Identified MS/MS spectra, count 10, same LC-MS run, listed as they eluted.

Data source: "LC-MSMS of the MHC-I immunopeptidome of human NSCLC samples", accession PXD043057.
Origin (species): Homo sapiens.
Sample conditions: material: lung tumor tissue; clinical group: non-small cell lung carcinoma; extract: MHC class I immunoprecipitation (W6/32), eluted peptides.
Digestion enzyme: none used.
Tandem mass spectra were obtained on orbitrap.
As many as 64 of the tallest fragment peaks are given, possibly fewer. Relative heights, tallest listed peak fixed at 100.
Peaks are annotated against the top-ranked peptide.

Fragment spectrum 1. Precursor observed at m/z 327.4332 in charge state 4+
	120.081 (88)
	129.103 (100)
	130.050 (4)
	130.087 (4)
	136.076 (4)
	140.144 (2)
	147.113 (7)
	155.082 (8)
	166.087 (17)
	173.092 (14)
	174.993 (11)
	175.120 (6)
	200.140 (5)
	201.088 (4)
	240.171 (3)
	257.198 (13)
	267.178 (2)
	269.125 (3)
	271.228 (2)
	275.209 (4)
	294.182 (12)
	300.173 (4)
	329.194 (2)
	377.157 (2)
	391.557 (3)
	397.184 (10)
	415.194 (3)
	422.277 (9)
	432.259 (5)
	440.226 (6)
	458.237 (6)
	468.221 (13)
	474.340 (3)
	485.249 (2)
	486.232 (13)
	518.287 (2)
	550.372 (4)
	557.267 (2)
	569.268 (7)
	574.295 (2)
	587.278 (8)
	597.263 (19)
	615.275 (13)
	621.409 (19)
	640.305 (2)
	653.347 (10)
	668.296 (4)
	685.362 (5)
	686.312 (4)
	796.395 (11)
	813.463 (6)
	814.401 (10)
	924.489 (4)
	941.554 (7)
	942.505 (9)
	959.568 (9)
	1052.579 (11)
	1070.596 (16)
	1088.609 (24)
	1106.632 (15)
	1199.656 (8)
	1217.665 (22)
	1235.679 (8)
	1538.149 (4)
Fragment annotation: 166.087 -> y1 | 294.182 -> y2 | 422.277 -> y3 | 550.372 -> y4 | 621.409 -> y5 | 1106.632 -> y9 | 1235.679 -> y10 | 201.088 -> b2 | 486.232 -> b4 | 557.267 -> b5 | 686.312 -> b6 | 267.178 -> y4-NH3++ | 1217.665 -> y10-H2O | 468.221 -> b4-H2O | 668.296 -> b6-H2O | 173.092 -> a2 | 458.237 -> a4 | 200.140 -> internal AK | 257.198 -> internal KK | 397.184 -> internal EER-H2O | 415.194 -> internal EER | 120.081 -> imm F
Peptide: AEERAEAKKKF (99%)
Chemical formula: C57H95N17O18 | Precursor error: -0.3 ppm | Share of listed intensity explained: 43%

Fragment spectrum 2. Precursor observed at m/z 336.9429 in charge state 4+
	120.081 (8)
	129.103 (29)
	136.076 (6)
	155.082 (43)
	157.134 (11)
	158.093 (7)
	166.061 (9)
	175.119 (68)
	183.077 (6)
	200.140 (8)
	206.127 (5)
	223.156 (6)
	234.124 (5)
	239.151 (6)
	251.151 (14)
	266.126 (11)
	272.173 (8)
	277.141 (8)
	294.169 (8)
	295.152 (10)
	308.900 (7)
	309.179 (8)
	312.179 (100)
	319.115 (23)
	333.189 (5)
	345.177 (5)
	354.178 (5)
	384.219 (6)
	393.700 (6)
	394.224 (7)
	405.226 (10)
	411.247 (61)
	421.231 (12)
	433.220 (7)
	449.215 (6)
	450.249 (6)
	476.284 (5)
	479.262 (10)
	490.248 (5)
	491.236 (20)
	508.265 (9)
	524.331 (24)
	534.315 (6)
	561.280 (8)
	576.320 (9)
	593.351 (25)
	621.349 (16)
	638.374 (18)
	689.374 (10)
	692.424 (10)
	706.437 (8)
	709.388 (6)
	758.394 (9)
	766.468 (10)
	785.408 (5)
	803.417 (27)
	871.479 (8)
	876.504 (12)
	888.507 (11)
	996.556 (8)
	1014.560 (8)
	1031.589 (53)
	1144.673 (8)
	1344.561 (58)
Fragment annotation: 175.119 -> y1 | 312.179 -> y2 | 411.247 -> y3 | 206.127 -> y3++ | 524.331 -> y4 | 638.374 -> y5 | 766.468 -> y6 | 1031.589 -> y8 | 1144.673 -> y9 | 158.093 -> y1-NH3 | 294.169 -> y2-H2O | 295.152 -> y2-NH3 | 394.224 -> y3-NH3 | 621.349 -> y5-NH3 | 1014.560 -> y8-NH3 | 183.077 -> b2-H2O | 433.220 -> b4-H2O | 561.280 -> b5-H2O | 689.374 -> b6-H2O | 803.417 -> b7-H2O | 223.156 -> internal LH-CO | 251.151 -> internal LH | 266.126 -> internal HQ | 450.249 -> internal ALHQ | 508.265 -> internal HQKN
Peptide: EALHQKNIVHR (99%)
Chemical formula: C58H97N21O16 | Precursor error: +0.2 ppm | Share of listed intensity explained: 53%

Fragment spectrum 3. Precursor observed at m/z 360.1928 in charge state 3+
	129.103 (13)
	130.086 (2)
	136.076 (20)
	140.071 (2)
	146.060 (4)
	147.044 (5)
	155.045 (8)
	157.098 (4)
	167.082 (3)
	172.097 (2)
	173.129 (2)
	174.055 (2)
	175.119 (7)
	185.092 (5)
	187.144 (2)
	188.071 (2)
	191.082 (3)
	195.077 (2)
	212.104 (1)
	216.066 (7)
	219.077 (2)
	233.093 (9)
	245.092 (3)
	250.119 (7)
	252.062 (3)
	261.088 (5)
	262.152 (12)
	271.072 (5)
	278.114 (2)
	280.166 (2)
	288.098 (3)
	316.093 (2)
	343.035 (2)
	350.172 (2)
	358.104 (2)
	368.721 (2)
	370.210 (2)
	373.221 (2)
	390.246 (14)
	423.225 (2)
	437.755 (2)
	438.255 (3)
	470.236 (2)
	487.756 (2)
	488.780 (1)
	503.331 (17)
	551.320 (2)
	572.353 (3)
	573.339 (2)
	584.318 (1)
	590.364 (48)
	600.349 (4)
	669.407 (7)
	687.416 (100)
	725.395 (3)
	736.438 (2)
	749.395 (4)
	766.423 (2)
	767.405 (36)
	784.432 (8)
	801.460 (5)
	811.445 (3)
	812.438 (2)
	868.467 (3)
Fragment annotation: 175.119 -> y1 | 262.152 -> y2 | 390.246 -> y3 | 503.331 -> y4 | 590.364 -> y5 | 687.416 -> y6 | 801.460 -> y7 | 278.114 -> b2 | 373.221 -> y3-NH3 | 572.353 -> y5-H2O | 573.339 -> y5-NH3 | 669.407 -> y6-H2O | 784.432 -> y7-NH3 | 261.088 -> b2-NH3 | 250.119 -> a2 | 157.098 -> internal PS-CO | 167.082 -> internal PS-H2O | 185.092 -> internal PS | 212.104 -> internal NP | 136.076 -> imm Y
Peptide: NYNPSLKSR (99%)
Chemical formula: C46H75N15O15 | Precursor error: -0.1 ppm | Share of listed intensity explained: 62%

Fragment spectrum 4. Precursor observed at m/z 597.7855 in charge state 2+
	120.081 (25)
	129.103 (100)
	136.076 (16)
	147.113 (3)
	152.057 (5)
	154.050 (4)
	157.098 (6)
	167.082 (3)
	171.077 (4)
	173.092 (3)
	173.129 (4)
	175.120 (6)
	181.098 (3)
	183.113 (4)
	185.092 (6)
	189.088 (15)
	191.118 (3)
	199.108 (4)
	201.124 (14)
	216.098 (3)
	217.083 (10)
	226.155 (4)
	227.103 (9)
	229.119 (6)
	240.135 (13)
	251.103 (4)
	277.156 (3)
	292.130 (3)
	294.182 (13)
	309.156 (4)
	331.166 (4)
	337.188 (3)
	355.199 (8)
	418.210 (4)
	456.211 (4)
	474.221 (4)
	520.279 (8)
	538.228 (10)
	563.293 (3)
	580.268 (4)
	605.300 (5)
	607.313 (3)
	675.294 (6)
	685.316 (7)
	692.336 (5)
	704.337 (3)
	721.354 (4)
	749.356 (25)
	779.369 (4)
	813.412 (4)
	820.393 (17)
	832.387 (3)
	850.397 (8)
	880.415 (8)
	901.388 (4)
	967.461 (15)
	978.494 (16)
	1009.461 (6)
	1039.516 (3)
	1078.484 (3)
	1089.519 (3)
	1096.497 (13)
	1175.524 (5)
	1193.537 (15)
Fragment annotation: 294.182 -> y2 | 520.279 -> y4 | 607.313 -> y5 | 721.354 -> y6 | 850.397 -> y7 | 978.494 -> y8 | 217.083 -> b2 | 474.221 -> b4 | 675.294 -> b6 | 901.388 -> b8 | 277.156 -> y2-NH3 | 832.387 -> y7-H2O | 1089.519 -> y9-H2O | 456.211 -> b4-H2O | 189.088 -> a2 | 337.188 -> internal PEK-H2O | 355.199 -> internal PEK | 120.081 -> imm F
Peptide: SEKENSPEKF (99%)
Chemical formula: C51H79N13O20 | Precursor error: +0.0 ppm | Share of listed intensity explained: 26%

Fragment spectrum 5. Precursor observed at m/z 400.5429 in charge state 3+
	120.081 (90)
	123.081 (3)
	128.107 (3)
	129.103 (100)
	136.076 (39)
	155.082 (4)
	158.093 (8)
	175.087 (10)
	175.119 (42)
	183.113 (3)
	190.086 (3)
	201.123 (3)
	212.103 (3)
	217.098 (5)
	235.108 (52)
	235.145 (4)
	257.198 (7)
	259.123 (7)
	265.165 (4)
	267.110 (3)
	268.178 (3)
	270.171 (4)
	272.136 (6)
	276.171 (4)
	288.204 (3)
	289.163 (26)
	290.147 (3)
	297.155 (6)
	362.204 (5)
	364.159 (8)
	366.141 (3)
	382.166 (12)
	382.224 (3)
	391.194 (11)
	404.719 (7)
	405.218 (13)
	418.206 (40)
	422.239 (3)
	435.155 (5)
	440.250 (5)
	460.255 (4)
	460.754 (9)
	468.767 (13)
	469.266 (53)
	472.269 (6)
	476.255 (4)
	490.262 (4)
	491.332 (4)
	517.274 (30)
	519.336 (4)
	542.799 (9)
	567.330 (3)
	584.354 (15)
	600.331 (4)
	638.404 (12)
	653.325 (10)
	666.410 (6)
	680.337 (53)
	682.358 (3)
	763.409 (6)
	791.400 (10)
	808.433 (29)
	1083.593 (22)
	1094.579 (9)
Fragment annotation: 175.119 -> y1 | 290.147 -> y2 | 490.262 -> y4 | 653.325 -> y5 | 469.266 -> y7++ | 542.799 -> y8++ | 362.204 -> y8+++ | 391.194 -> b3 | 405.218 -> b6++ | 158.093 -> y1-NH3 | 272.136 -> y2-H2O | 460.255 -> y7-H2O++ | 460.754 -> y7-NH3++ | 235.108 -> a2 | 120.081 -> imm F | 136.076 -> imm Y
Peptide: DFKRYVTDR (99%)
Chemical formula: C53H82N16O16 | Precursor error: -2.2 ppm | Share of listed intensity explained: 40%
Another precursor seems to contribute: DFKKYVENR, charge 3, m/z 400.21; its peaks: 289.163 -> y2 | 418.206 -> y3 | 517.274 -> y4 | 680.337 -> y5 | 682.358 -> b5 | 808.433 -> y6 | 1083.593 -> y8

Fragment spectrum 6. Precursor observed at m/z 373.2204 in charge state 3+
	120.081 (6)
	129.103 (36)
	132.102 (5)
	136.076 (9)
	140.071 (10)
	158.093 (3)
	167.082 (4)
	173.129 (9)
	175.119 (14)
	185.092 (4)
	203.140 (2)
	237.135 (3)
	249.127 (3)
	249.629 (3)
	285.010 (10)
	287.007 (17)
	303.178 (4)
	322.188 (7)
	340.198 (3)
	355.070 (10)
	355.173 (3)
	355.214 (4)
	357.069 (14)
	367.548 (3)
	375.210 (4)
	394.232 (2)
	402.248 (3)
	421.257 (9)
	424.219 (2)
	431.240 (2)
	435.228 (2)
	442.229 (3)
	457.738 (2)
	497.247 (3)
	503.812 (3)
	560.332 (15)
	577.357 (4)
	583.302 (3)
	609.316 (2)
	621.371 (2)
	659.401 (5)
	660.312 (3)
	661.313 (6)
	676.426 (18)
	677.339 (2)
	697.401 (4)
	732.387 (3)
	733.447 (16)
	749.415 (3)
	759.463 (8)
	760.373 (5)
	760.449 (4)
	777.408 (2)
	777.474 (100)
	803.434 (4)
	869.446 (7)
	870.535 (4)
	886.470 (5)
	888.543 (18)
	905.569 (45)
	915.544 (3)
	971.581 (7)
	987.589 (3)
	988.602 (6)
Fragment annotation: 175.119 -> y1 | 322.188 -> y2 | 421.257 -> y3 | 577.357 -> y4 | 676.426 -> y5 | 777.474 -> y6 | 905.569 -> y7 | 503.812 -> y8++ | 442.229 -> b4 | 697.401 -> b6 | 158.093 -> y1-NH3 | 560.332 -> y4-NH3 | 659.401 -> y5-NH3 | 759.463 -> y6-H2O | 760.449 -> y6-NH3 | 888.543 -> y7-NH3 | 988.602 -> y8-H2O | 424.219 -> b4-H2O | 340.198 -> b6-H2O++ | 185.092 -> a2 | 367.548 -> parent-NH3+++ | 120.081 -> imm F
Peptide: [Gln->pyro-Glu]-QTKTVRVFR (99%)
Chemical formula: C50H84N16O13 | Precursor error: -0.9 ppm | Share of listed intensity explained: 54%

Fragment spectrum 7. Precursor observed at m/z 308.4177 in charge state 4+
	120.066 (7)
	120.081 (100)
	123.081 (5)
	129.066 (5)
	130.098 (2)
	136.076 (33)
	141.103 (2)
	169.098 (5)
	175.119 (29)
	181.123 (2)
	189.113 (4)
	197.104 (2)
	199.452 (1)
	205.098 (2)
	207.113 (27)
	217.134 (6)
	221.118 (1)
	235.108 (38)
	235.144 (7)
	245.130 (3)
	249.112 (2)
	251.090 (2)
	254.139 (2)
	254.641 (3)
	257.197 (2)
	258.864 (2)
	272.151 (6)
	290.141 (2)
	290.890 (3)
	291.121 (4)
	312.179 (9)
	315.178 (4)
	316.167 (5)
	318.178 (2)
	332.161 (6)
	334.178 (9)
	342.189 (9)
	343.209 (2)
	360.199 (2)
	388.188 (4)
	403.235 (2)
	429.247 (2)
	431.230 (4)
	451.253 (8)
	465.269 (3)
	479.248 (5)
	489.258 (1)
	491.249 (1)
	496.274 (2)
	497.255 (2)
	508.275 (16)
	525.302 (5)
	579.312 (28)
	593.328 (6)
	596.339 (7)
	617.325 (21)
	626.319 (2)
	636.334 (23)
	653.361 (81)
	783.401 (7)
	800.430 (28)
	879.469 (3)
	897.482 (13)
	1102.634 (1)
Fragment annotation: 175.119 -> y1 | 312.179 -> y2 | 525.302 -> y4 | 596.339 -> y5 | 199.452 -> y5+++ | 653.361 -> y6 | 800.430 -> y7 | 897.482 -> y8 | 235.108 -> b2 | 334.178 -> b3 | 431.230 -> b4 | 451.253 -> y3-NH3 | 508.275 -> y4-NH3 | 254.641 -> y4-NH3++ | 579.312 -> y5-NH3 | 636.334 -> y6-NH3 | 783.401 -> y7-NH3 | 316.167 -> b3-H2O | 207.113 -> a2 | 403.235 -> a4 | 129.066 -> internal GA | 205.098 -> internal FG | 217.134 -> internal PF-CO | 245.130 -> internal PF | 342.189 -> internal GAGR | 120.081 -> imm F | 136.076 -> imm Y
Peptide: AYVPFGAGRHR (99%)
Chemical formula: C56H83N19O13 | Precursor error: -0.1 ppm | Share of listed intensity explained: 79%

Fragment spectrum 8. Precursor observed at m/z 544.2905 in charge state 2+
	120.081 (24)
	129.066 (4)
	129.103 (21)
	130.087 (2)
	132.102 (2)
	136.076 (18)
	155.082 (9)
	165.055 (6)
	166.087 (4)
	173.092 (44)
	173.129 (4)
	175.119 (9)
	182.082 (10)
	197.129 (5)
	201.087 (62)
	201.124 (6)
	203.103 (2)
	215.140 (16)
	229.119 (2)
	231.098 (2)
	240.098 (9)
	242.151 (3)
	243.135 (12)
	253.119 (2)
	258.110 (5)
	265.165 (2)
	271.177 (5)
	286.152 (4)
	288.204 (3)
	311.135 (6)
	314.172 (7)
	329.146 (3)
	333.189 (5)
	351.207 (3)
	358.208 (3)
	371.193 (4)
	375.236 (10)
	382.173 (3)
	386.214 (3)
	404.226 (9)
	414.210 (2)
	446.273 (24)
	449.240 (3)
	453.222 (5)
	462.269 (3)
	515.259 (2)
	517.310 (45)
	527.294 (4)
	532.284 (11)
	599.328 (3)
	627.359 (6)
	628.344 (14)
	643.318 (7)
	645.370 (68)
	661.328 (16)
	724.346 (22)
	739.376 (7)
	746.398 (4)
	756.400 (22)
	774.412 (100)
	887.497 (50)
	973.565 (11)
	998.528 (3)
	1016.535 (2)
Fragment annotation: 132.102 -> y1 | 288.204 -> y2 | 375.236 -> y3 | 446.273 -> y4 | 517.310 -> y5 | 645.370 -> y6 | 774.412 -> y7 | 887.497 -> y8 | 1016.535 -> y9 | 201.087 -> b2 | 314.172 -> b3 | 271.177 -> y2-NH3 | 358.208 -> y3-NH3 | 627.359 -> y6-H2O | 628.344 -> y6-NH3 | 756.400 -> y7-H2O | 998.528 -> y9-H2O | 173.092 -> a2 | 215.140 -> internal EI-CO | 240.098 -> internal EQ-H2O | 243.135 -> internal EI | 258.110 -> internal EQ | 311.135 -> internal EQA-H2O | 329.146 -> internal EQA | 371.193 -> internal IEQ | 386.214 -> internal AASR
Peptide: AEIEQAASRL (99%)
Chemical formula: C45H78N14O17 | Precursor error: -0.5 ppm | Share of listed intensity explained: 67%

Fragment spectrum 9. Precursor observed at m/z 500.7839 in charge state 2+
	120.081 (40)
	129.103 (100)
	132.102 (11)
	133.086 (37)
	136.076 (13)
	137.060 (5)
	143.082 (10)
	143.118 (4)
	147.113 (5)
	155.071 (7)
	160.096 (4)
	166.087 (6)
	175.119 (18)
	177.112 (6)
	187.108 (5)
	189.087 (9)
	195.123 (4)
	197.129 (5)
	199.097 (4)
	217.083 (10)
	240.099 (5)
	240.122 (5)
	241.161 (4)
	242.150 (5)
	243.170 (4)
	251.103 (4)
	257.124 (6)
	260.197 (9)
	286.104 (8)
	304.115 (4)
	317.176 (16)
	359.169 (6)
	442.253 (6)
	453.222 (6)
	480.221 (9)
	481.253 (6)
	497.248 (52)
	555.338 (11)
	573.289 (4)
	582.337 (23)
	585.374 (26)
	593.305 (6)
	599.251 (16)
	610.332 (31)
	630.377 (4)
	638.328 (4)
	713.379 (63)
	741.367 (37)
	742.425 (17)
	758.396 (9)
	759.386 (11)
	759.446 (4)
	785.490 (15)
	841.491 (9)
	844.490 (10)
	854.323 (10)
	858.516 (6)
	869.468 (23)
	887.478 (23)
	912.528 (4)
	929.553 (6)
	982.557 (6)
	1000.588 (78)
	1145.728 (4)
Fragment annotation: 132.102 -> y1 | 260.197 -> y2 | 240.099 -> b2 | 497.248 -> b4 | 610.332 -> b5 | 741.367 -> b6 | 869.468 -> b7 | 243.170 -> y2-NH3 | 480.221 -> b4-NH3 | 240.122 -> b4-H2O++ | 593.305 -> b5-NH3 | 582.337 -> a5 | 713.379 -> a6
Peptide: [Gln->pyro-Glu]-QQTRLMKI (99%)
Chemical formula: C43H77N13O12S | Precursor error: -0.3 ppm | Share of listed intensity explained: 30%

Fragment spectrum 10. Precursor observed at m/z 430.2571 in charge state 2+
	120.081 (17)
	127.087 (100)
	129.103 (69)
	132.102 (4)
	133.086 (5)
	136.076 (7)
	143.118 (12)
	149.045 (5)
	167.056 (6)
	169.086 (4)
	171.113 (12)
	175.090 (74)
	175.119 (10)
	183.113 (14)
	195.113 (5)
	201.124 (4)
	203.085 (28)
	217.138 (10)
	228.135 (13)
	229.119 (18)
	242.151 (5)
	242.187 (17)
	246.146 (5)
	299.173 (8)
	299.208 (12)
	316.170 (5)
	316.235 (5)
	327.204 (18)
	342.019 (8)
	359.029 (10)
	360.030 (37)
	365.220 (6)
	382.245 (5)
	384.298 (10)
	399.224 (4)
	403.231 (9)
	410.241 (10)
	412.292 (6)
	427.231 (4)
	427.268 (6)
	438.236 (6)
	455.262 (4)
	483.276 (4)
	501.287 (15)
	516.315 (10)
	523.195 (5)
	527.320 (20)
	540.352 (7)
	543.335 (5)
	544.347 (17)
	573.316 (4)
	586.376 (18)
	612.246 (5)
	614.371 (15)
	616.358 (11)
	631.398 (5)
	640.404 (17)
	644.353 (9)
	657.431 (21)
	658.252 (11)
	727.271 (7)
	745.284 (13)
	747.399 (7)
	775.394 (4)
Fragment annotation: 246.146 -> y2 | 544.347 -> y5 | 657.431 -> y6 | 203.085 -> b2 | 316.170 -> b3 | 501.287 -> b5 | 614.371 -> b6 | 228.135 -> y2-H2O | 229.119 -> y2-NH3 | 399.224 -> y4-NH3 | 527.320 -> y5-NH3 | 640.404 -> y6-NH3 | 483.276 -> b5-H2O | 299.173 -> b6-NH3++ | 175.090 -> a2 | 586.376 -> a6 | 299.208 -> internal IKG | 412.292 -> internal IKGL | 427.268 -> internal KGLQ
Peptide: AMIKGLQV (99%)
Chemical formula: C38H70N10O10S | Precursor error: -0.1 ppm | Share of listed intensity explained: 36%